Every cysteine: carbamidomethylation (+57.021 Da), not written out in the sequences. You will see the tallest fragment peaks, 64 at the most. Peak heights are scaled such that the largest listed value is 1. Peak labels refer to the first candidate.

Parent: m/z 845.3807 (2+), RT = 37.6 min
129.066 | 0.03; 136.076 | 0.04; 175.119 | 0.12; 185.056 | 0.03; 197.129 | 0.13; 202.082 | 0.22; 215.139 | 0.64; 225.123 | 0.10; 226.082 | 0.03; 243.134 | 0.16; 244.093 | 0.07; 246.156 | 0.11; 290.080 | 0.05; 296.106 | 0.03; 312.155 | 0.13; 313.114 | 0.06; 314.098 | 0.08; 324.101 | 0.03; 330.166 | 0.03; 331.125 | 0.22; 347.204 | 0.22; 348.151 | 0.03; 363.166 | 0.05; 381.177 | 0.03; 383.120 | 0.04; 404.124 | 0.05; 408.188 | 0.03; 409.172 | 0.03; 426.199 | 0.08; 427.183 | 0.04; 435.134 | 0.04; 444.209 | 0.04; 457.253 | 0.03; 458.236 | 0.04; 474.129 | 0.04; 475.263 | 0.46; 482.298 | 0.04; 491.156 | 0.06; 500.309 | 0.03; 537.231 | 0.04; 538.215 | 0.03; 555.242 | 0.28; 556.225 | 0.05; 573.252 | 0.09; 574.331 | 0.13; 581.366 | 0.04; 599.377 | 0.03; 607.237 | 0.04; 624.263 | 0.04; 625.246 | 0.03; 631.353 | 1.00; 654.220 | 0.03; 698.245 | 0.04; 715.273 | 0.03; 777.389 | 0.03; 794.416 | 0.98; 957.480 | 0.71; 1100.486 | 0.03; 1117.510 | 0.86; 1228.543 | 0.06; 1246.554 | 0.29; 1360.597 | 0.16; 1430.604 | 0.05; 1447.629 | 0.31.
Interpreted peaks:
175.119: y1 +R
246.156: y2 +A
347.204: y3 +T
475.263: y4 +Q
574.331: y5 +V
631.353: y6 +G
794.416: y7 +Y
957.480: y8 +Y
1117.510: y9 +C
1246.554: y10 +E
1360.597: y11 +N
1447.629: y12 +S
243.134: b2 +EI
330.166: b3 +S
444.209: b4 +N
573.252: b5 +E
457.253: y4-18
458.236: y4-17
777.389: y7-17
1100.486: y9-17
1228.543: y10-18
1430.604: y12-17
225.123: b2-18
312.155: b3-18
426.199: b4-18
427.183: b4-17
555.242: b5-18
556.225: b5-17
715.273: b6-18
215.139: a2
202.082: SN internal
226.082: NE-18 internal
244.093: NE internal
290.080: EC internal
296.106: CY-28 internal
313.114: SNE-18 internal
324.101: CY internal
331.125: SNE internal
404.124: NEC internal
491.156: SNEC internal
136.076: immonium Y
Candidate: EISNECYYGVQTAR
Assignment confidence: 99%
Molecular formula: C71H108N20O26S
Explained intensity: 90%
Bonds covered: 12 of 13
Source protein: Aspartate ammonia-lyase (aspA2, A0AA86E0R0)
Organism: Sulfurospirillum multivorans
Order not fixed by the main ion series: E1-I2

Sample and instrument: Species in the dataset: Sulfurospirillum multivorans and Sulfurospirillum cavolei NBRC 109482. Peptides were generated by digestion with trypsin. Precursors were fragmented using HCD; instrument: Orbitrap Fusion.